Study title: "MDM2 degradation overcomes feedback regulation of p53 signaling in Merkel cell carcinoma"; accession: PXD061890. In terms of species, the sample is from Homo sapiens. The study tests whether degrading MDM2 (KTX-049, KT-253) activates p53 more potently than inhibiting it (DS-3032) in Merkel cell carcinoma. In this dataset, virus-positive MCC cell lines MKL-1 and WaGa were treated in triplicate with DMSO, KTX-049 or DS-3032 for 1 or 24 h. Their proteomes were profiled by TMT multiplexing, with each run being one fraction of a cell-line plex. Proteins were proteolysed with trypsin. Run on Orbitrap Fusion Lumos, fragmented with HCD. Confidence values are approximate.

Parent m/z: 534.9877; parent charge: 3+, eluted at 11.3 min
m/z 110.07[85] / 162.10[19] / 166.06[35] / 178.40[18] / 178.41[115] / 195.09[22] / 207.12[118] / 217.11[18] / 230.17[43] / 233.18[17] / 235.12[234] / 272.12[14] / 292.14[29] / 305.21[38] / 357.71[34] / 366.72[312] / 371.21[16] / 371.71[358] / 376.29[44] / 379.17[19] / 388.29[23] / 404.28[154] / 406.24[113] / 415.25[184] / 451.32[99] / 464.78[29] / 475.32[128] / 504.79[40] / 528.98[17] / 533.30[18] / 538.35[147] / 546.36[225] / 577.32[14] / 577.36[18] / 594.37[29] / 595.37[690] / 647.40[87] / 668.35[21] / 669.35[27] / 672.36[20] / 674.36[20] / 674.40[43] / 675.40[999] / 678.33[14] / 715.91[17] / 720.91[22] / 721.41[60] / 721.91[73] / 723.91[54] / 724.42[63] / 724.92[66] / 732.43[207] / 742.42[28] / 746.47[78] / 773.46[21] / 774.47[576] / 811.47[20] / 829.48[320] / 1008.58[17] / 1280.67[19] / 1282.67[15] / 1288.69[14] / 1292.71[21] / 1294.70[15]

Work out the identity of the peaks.
  451.32 y1 +K(+304.21)
  538.35 y2 +S
  595.37 y3 +G
  732.43 y4 +H
  366.72 y4^2
  829.48 y5 +P
  415.25 y5^2
  464.78 y6^2 +V
  404.28 b1 +(+304.21)-V
  475.32 b2 +A
  546.36 b3 +A
  675.40 b4 +E
  774.47 b5 +V
  1008.58 b7 +PH
  504.79 b7^2
  533.30 b8^2 +G
  577.36 y3-H2O
  357.71 y4-H2O^2
  811.47 y5-H2O
  406.24 y5-H2O^2
  376.29 a1
  647.40 a4
  746.47 a5
  528.98 precursor-H2O^3
  195.09 int(HG)
  207.12 int(PH-CO)
  235.12 int(PH)
  272.12 int(AAE)
  292.14 int(PHG)
  379.17 int(PHGS)
  110.07 Imm-H
  305.21 cleaved tag

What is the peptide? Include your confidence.
(+304.21)-VAAEVPHGSK(+304.21) (prob. 0.99)

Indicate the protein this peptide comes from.
Isoform 3 of Protein Wiz (WIZ, O95785-3), residues 30 to 39 (shared; other genes: 1).

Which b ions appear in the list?
b1, b2, b3, b4, b5, b7 and b8.

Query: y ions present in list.
y1, y2, y3, y4, y5 and y6.